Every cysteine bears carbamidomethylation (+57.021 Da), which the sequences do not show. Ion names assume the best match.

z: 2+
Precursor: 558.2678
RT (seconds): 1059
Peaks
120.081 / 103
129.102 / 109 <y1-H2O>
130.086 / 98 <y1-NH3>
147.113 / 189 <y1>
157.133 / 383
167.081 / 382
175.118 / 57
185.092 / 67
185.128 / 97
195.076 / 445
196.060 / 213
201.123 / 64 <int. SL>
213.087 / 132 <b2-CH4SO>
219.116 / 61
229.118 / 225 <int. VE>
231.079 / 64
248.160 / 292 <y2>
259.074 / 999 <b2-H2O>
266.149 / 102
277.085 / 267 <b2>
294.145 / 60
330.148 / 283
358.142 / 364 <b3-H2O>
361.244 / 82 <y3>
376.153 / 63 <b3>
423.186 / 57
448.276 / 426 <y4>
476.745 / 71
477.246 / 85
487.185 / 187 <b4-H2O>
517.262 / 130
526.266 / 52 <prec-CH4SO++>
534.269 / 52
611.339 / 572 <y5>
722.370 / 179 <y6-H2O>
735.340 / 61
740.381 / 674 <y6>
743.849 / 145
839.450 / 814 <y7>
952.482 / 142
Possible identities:
- EM(ox)VEYSLTK (99%)
PTMs: oxidation on M2; Molecular formula: C48H78N10O18S; Intensity explained: 65%; Bond coverage: 7 of 8; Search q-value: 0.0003; Measured neutral mass: 1114.521 Da; Stretches of unproven order: E1-M2

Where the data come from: Experimental condition: material: biological traces on historical clothing; extract: SDS-PAGE single band, trypsin digest. Proteins were proteolysed with trypsin. Acquisition instrument: Orbitrap Astral.